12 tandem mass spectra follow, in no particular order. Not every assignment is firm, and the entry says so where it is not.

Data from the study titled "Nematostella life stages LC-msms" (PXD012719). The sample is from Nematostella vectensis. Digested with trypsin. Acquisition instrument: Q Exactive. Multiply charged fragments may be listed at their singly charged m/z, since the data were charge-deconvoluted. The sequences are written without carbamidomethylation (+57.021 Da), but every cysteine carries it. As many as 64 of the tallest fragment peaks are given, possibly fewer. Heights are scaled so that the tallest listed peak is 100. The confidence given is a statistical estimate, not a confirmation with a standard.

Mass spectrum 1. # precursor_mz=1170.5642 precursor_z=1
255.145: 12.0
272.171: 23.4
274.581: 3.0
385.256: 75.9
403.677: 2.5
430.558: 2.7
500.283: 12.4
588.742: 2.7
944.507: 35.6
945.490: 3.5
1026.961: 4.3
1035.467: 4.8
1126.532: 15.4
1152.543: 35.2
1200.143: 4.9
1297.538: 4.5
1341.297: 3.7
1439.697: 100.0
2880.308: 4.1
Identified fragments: 272.171 is y2, 385.256 is y3, 500.283 is y4, 944.507 is y8, 1152.543 is p-H2O
Candidate sequences:
#1 [Gln->pyro-Glu]-QDLTTEDIPR (confidence 90%)
Monoisotopic mass: 1169.5564 Da
Explained intensity: 52%
Bond coverage: 4 of 9
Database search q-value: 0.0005
Measured neutral mass: 1169.557 Da

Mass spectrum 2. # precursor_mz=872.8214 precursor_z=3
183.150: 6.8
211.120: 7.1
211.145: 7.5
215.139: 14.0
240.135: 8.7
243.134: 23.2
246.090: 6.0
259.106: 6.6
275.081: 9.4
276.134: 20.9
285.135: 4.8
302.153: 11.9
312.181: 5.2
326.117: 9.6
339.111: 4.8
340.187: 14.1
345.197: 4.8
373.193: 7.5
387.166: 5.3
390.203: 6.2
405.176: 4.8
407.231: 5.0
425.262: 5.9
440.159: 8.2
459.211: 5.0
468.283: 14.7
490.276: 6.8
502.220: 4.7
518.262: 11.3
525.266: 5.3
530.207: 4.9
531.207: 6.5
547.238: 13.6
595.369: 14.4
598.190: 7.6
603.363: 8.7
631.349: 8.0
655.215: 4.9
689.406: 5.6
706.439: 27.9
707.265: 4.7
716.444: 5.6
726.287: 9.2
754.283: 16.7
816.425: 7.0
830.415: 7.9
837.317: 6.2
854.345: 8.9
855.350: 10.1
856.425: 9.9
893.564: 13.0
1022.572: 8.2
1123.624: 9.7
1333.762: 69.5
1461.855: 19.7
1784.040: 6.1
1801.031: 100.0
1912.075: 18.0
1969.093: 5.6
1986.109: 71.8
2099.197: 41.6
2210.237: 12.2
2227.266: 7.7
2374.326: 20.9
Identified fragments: 183.150 is int PL-CO, 211.145 is int PL, 215.139 is a2, 243.134 is b2, 276.134 is int FQ, 312.181 is y2, 340.187 is int PLE, 387.166 is int EFQ-H2O, 390.203 is b3, 405.176 is int EFQ, 425.262 is y3, 468.283 is int PLEK, 518.262 is b4, 595.369 is y5, 631.349 is b5, 816.425 is b7, 1022.572 is y9, 1123.624 is y10, 1333.762 is y12, 1461.855 is y13, 1801.031 is y16, 1912.075 is y17-NH3, 1969.093 is y18-NH3, 1986.109 is y18, 2099.197 is y19, 2210.237 is y20-NH3, 2227.266 is y20, 2374.326 is y21
Candidate sequences:
#1 LEFQLGQPLEKPLTEGQLGILHR (confidence 99%)
Monoisotopic mass: 2615.4435 Da
Explained intensity: 65%
Bond coverage: 12 of 22
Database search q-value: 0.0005
Measured neutral mass: 2615.442 Da

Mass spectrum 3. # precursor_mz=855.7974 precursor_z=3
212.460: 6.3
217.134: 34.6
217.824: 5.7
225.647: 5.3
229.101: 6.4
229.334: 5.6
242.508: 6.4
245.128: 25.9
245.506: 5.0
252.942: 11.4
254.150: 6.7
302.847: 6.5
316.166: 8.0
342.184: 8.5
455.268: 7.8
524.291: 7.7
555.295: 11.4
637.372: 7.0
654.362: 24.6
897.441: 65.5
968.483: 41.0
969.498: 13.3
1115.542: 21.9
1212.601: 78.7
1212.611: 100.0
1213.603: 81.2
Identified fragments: 217.134 is int PF-CO, 229.101 is int PM, 245.128 is int PF, 254.150 is b3-H2O, 316.166 is int PFA, 342.184 is int IPM, 455.268 is int IPMI, 555.295 is y5, 654.362 is y6, 897.441 is y9, 968.483 is y10, 1115.542 is y11, 1212.601 is y12, 1213.603 is y12 isotope
Candidate sequences:
#1 ASIPMILSLGVTGLPFAGADVGGFFK (confidence 60%)
Measured neutral mass: 2564.370 Da

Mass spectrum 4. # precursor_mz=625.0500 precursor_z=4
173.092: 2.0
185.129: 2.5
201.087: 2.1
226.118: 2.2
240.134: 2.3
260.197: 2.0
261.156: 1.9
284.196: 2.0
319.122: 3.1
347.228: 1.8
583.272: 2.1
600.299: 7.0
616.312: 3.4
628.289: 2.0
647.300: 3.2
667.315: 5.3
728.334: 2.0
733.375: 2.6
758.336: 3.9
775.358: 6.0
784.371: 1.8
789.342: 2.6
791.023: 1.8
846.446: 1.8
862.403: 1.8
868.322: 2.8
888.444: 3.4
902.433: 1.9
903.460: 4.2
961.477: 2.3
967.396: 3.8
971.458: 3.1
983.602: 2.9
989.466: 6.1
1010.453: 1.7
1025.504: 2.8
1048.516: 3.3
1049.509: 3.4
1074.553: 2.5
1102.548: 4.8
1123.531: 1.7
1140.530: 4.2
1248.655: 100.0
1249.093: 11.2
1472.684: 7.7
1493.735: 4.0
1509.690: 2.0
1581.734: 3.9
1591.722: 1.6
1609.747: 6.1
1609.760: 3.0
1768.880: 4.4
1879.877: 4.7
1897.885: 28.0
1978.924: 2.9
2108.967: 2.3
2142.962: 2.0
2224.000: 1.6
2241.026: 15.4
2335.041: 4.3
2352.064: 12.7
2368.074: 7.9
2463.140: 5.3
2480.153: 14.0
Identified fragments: 240.134 is b2-NH3, 261.156 is y2, 583.272 is b5-NH3, 600.299 is b5, 647.300 is y5, 728.334 is b12-NH3^2, 758.336 is y6-NH3, 775.358 is y6, 784.371 is b19^3, 888.444 is y7, 1025.504 is y8, 1140.530 is y9, 1249.093 is p^2, 1472.684 is b12, 1591.722 is b13-H2O, 1609.747 is b13, 1879.877 is y15-H2O, 1897.885 is y15, 2108.967 is b17, 2224.000 is y18-NH3, 2241.026 is y18, 2352.064 is y19-NH3
Candidate sequences:
#1 KQVEDERTELEDHLQEEQNK (confidence 99%)
Monoisotopic mass: 2496.1728 Da
Explained intensity: 36%
Bond coverage: 10 of 19
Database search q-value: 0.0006
Measured neutral mass: 2496.171 Da

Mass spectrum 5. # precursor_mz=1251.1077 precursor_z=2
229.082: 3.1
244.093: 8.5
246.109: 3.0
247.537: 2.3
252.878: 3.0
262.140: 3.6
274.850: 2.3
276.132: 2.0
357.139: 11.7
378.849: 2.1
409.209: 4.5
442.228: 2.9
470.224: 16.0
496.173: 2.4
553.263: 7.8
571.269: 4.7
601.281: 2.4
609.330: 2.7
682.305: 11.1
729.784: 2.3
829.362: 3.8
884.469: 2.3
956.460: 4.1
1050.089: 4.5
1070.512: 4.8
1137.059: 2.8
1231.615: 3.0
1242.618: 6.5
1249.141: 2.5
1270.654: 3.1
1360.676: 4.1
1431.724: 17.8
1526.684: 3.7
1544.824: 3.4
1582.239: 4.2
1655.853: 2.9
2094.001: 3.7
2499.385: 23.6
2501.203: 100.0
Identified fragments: 229.082 is b2, 262.140 is y2, 357.139 is b3, 409.209 is y3, 442.228 is a4, 470.224 is b4, 553.263 is b5-H2O, 571.269 is b5, 609.330 is y5, 682.305 is b6-H2O, 829.362 is b7, 956.460 is y8, 1070.512 is b9, 1137.059 is y19^2, 1231.615 is y10, 1242.618 is p-NH3^2, 1360.676 is y11, 1431.724 is y12, 1544.824 is y13, 1655.853 is y14-NH3, 2501.203 is p
Candidate sequences:
#1 [Acetyl]-ADQLTEEQIAEFKEAFSLFDK (confidence 99%)
Monoisotopic mass: 2500.2010 Da
Explained intensity: 74%
Bond coverage: 13 of 20
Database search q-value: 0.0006
Measured neutral mass: 2500.201 Da

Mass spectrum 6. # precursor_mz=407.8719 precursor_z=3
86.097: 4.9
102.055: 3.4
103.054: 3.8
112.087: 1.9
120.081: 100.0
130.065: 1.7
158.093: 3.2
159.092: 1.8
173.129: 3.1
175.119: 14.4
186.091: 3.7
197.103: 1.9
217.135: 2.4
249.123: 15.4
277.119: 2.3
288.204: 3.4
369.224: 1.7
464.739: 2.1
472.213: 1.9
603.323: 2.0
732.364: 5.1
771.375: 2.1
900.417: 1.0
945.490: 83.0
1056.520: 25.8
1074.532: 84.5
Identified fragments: 86.097 is imm(L/I), 102.055 is imm(E), 112.087 is imm(R-NH3), 120.081 is imm(F), 158.093 is y1-NH3, 159.092 is imm(W), 175.119 is y1, 249.123 is a2, 277.119 is b2, 288.204 is y2, 464.739 is y7-NH3^2, 472.213 is int EGRE, 603.323 is y4, 732.364 is y5, 945.490 is y7, 1056.520 is y8-H2O, 1074.532 is y8
Candidate sequences:
#1 FEGREEWLR (confidence 99%)
Monoisotopic mass: 1220.5938 Da
Explained intensity: 94%
Bond coverage: 6 of 8
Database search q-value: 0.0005
Measured neutral mass: 1220.594 Da

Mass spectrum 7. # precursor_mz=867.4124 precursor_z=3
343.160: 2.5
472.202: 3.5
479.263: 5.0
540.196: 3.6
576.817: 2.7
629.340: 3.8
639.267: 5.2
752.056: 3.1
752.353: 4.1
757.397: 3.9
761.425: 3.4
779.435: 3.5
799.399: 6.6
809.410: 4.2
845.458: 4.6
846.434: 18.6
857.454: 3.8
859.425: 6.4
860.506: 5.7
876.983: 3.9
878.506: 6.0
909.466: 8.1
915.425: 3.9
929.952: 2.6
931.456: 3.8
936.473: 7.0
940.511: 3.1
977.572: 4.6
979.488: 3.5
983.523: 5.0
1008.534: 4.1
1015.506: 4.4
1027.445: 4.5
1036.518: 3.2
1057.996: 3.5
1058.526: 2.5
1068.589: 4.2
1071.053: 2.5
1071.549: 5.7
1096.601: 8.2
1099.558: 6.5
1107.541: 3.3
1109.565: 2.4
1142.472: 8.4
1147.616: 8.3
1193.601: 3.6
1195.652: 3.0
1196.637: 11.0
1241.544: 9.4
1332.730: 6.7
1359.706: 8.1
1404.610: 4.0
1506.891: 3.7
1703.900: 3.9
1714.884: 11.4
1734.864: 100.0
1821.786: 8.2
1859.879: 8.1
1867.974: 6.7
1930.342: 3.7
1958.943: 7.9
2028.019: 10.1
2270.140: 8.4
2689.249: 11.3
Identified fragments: 629.340 is b5, 940.511 is b8, 1027.445 is y9, 1068.589 is b9, 1142.472 is y10, 1196.637 is b10, 1241.544 is y11, 1359.706 is b11, 1404.610 is y12
Candidate sequences:
#1 LDRPFPTLQQYVDSMDLESMSK (confidence 90%)
Monoisotopic mass: 2599.2298 Da
Explained intensity: 13%
Bond coverage: 7 of 21
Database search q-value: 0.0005
Measured neutral mass: 2599.215 Da

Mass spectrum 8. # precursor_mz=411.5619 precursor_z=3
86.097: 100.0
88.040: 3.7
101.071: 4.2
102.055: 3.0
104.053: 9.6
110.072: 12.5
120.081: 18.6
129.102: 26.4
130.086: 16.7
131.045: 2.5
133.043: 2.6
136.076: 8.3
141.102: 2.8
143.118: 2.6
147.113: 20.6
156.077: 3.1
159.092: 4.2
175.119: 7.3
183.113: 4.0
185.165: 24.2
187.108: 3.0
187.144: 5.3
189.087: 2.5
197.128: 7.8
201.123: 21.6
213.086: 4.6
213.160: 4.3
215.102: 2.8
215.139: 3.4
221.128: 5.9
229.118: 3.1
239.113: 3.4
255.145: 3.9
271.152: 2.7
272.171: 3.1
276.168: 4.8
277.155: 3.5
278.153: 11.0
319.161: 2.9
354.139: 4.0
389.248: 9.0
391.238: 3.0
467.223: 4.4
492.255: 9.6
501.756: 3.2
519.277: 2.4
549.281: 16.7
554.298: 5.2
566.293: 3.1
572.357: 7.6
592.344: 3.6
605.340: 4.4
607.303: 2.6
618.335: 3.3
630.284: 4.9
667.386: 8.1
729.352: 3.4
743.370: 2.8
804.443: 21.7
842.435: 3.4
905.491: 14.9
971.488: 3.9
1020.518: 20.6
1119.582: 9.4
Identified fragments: 86.097 is imm(L/I), 88.040 is imm(D), 104.053 is imm(M), 110.072 is imm(H), 129.102 is y1-H2O, 130.086 is y1-NH3, 136.076 is imm(Y), 147.113 is y1, 185.165 is a2, 187.108 is int VD-CO, 213.160 is b2, 215.102 is int VD, 239.113 is int TH, 277.155 is int LY, 278.153 is y2, 354.139 is int DTH, 391.238 is y3, 467.223 is int DTHL, 501.756 is y8-H2O^2, 554.298 is y4, 566.293 is b5, 667.386 is y5, 804.443 is y6, 842.435 is b7, 905.491 is y7, 1020.518 is y8, 1119.582 is y9
Candidate sequences:
#1 LVDTHLYIMK (confidence 99%)
Monoisotopic mass: 1231.6635 Da
Explained intensity: 64%
Bond coverage: 9 of 9
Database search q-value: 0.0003
Measured neutral mass: 1231.664 Da

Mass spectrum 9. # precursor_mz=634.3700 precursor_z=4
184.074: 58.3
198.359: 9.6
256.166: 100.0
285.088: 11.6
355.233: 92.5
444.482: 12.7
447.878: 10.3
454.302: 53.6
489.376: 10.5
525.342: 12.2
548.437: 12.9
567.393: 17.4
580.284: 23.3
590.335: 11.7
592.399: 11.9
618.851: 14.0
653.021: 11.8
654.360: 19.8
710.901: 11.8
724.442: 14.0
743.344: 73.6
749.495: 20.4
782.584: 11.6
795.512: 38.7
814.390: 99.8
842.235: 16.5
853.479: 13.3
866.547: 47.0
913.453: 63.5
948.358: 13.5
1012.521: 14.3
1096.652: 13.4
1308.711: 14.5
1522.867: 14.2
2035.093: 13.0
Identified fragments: 567.393 is b5, 590.335 is y10^2, 618.851 is y11^2, 654.360 is y12^2, 710.901 is y13^2, 749.495 is y6, 795.512 is b7, 866.547 is b8, 1096.652 is b10-H2O
Candidate sequences:
#1 IRAILLDAFTIAGSDEVTFILKK (confidence 90%)
Monoisotopic mass: 2533.4520 Da
Explained intensity: 20%
Bond coverage: 8 of 22
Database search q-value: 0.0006
Measured neutral mass: 2533.451 Da

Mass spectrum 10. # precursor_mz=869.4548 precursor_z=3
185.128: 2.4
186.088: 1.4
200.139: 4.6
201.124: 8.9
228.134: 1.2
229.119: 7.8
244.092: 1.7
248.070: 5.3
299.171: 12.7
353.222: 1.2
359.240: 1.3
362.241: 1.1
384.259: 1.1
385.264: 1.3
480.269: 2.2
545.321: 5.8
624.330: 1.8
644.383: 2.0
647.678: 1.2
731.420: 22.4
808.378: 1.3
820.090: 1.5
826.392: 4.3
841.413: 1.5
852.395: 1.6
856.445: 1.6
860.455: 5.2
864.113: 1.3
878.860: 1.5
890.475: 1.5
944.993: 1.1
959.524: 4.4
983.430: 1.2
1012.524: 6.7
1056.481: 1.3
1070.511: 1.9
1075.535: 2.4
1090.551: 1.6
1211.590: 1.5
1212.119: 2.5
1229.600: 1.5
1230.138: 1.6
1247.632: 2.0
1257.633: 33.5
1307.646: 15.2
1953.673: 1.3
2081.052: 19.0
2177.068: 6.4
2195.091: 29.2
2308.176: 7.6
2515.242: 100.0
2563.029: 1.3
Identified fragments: 185.128 is b2, 299.171 is b3, 362.241 is y3, 624.330 is y5, 1012.524 is y19^2, 1307.646 is y12, 2081.052 is y20, 2177.068 is y21-H2O, 2195.091 is y21, 2308.176 is y22
Candidate sequences:
#1 IANINGPFVSTGKPSPSSIDFDSKK (confidence 90%)
Monoisotopic mass: 2605.3388 Da
Explained intensity: 29%
Bond coverage: 8 of 24
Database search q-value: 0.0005
Measured neutral mass: 2605.343 Da

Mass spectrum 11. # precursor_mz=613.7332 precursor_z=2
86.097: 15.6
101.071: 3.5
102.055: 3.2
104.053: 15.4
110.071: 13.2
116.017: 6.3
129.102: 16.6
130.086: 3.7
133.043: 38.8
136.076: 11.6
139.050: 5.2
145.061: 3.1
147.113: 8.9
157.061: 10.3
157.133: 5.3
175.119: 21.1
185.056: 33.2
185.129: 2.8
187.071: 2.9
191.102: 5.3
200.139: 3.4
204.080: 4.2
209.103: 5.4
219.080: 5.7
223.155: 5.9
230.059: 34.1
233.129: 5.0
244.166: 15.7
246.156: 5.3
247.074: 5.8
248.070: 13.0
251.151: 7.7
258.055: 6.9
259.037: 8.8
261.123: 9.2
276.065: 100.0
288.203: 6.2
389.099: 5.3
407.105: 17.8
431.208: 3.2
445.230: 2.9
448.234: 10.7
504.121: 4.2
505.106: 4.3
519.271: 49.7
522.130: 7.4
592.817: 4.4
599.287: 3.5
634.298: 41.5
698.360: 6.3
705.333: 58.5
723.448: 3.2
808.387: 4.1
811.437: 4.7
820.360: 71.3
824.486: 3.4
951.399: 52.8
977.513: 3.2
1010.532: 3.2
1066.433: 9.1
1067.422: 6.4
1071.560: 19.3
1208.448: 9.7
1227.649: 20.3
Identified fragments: 86.097 is imm(L/I), 104.053 is imm(M), 133.043 is a1, 175.119 is y1, 187.071 is int DA, 219.080 is int DM-CO, 247.074 is int DM, 248.070 is a2, 258.055 is b2-H2O, 276.065 is b2, 288.203 is y2, 389.099 is b3-H2O, 407.105 is b3, 431.208 is y3-NH3, 448.234 is y3, 504.121 is b4-H2O, 519.271 is y4, 522.130 is b4, 634.298 is y5, 705.333 is y6, 820.360 is y7, 951.399 is y8, 1066.433 is y9
Candidate sequences:
#1 CDMDADACIR (confidence 99%)
Monoisotopic mass: 1225.4526 Da
Explained intensity: 63%
Bond coverage: 9 of 9
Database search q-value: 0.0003
Measured neutral mass: 1225.452 Da

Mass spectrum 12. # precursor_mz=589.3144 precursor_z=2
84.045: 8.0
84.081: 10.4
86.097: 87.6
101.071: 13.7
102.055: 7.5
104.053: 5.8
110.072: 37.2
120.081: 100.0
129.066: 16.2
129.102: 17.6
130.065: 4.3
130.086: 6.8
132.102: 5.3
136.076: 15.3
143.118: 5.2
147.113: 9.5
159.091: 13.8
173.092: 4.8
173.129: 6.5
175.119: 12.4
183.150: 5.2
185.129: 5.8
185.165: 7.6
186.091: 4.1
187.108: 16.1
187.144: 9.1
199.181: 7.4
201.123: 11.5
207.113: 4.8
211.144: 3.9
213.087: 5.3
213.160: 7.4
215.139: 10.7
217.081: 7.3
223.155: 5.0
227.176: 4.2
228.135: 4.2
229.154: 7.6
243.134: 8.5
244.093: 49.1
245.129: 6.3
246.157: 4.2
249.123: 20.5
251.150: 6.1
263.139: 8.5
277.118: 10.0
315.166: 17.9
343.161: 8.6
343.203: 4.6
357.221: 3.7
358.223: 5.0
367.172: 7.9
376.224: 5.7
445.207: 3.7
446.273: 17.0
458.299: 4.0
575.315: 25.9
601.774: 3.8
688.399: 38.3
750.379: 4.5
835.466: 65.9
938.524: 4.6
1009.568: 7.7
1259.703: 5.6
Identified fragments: 84.045 is imm(E-H2O), 86.097 is imm(L/I), 101.071 is a2, 102.055 is imm(E), 120.081 is imm(F), 129.066 is b2, 173.129 is int SL-CO, 175.119 is y1, 185.129 is int LA, 201.123 is int SL, 215.139 is int LE-CO, 217.081 is int ES, 243.134 is int LE, 244.093 is b3, 246.157 is y2, 315.166 is a4, 343.161 is b4, 446.273 is y4, 575.315 is y5, 688.399 is y6, 835.466 is y7
Candidate sequences:
#1 GADVFLESLAR (confidence 99%)
Monoisotopic mass: 1176.6139 Da
Explained intensity: 61%
Bond coverage: 8 of 10
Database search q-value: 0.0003
Measured neutral mass: 1176.614 Da